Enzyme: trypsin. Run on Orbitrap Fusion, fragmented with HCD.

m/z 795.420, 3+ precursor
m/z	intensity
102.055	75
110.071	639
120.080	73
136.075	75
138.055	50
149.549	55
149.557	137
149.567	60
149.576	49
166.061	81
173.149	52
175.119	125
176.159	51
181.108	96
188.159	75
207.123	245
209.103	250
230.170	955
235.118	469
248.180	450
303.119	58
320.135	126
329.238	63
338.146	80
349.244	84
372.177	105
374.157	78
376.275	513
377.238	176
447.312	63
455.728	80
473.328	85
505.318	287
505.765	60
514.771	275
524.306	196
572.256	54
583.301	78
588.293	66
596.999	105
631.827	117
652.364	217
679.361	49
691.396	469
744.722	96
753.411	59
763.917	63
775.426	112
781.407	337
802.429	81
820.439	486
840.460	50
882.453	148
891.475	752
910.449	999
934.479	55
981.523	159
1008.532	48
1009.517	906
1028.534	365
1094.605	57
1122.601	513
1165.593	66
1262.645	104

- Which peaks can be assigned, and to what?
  {"376.275": "y1 +K[TMT6plex]", "505.318": "y2 +E", "691.396": "y3 +W", "820.439": "y4 +E", "891.475": "y5 +A", "1028.534": "y6 +H", "514.771": "y6²⁺", "1165.593": "y7 +H", "583.301": "y7²⁺", "1262.645": "y8 +P", "631.827": "y8²⁺", "802.429": "y11²⁺ +EVI", "377.238": "b1 +[TMT6plex]-F", "524.306": "b2 +F", "652.364": "b3 +Q", "781.407": "b4 +E", "910.449": "b5 +E", "1009.517": "b6 +V", "1122.601": "b7 +I", "505.765": "y6-H2O²⁺", "679.361": "y9-H2O²⁺", "349.244": "a1", "753.411": "a4", "882.453": "a5", "981.523": "a6", "1094.605": "a7", "181.108": "int. HA-CO", "207.123": "int. PH-CO", "209.103": "int. HA", "235.118": "int. PH", "320.135": "int. HAE-H2O", "338.146": "int. HAE", "372.177": "int. PHH", "572.256": "int. PHHAE", "102.055": "immonium E", "110.071": "immonium H", "120.080": "immonium F", "230.170": "whole tag"}

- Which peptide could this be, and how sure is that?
  [TMT6plex]-FFQEEVIPHHAEWEK[TMT6plex] [99%]

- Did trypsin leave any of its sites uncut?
  It has none.